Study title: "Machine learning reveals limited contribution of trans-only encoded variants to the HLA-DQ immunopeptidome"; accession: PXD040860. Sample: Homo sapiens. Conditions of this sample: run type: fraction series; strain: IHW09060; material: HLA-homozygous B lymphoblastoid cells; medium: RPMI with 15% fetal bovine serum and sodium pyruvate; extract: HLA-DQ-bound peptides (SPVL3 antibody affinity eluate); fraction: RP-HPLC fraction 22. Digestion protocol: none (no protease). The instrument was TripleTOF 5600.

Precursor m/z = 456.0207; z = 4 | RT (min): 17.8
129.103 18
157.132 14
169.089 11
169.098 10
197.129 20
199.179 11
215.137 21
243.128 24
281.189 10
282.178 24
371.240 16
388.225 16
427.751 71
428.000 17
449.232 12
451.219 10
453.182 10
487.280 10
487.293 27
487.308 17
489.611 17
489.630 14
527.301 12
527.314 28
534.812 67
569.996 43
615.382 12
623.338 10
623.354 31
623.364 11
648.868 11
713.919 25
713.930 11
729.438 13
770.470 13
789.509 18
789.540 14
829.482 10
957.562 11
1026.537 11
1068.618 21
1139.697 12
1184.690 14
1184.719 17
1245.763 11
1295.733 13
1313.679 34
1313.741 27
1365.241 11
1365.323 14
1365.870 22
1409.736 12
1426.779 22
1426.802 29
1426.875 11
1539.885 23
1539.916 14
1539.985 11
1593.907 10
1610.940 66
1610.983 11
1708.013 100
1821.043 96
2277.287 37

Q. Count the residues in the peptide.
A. The peptide is 16 residues long.

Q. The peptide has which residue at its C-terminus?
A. Glycine, G.

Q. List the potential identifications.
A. LPALLENLKLRKQNNG, probability 99%

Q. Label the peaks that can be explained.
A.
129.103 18 ?
157.132 14 ?
169.089 11 ?
169.098 10 ?
197.129 20 ?
199.179 11 ?
215.137 21 ?
243.128 24 ?
281.189 10 ?
282.178 24 b3+
371.240 16 ?
388.225 16 ?
427.751 71 y15++++
428.000 17 y15++++ M+1
449.232 12 ?
451.219 10 ?
453.182 10 ?
487.280 10 ?
487.293 27 ?
487.308 17 ?
489.611 17 ?
489.630 14 ?
527.301 12 int RKQN
527.314 28 y9-NH3++
534.812 67 ?
569.996 43 y15+++
615.382 12 ?
623.338 10 ?
623.354 31 ?
623.364 11 ?
648.868 11 y11-NH3++
713.919 25 y12++
713.930 11 ?
729.438 13 ?
770.470 13 y13++
789.509 18 ?
789.540 14 ?
829.482 10 y7+
957.562 11 y8+
1026.537 11 ?
1068.618 21 ?
1139.697 12 ?
1184.690 14 y10+
1184.719 17 ?
1245.763 11 ?
1295.733 13 y11-H2O+
1313.679 34 ?
1313.741 27 y11+
1365.241 11 ?
1365.323 14 ?
1365.870 22 ?
1409.736 12 y12-NH3+
1426.779 22 ?
1426.802 29 y12+
1426.875 11 ?
1539.885 23 y13+
1539.916 14 ?
1539.985 11 ?
1593.907 10 y14-NH3+
1610.940 66 y14+
1610.983 11 ?
1708.013 100 y15+
1821.043 96 ?
2277.287 37 ?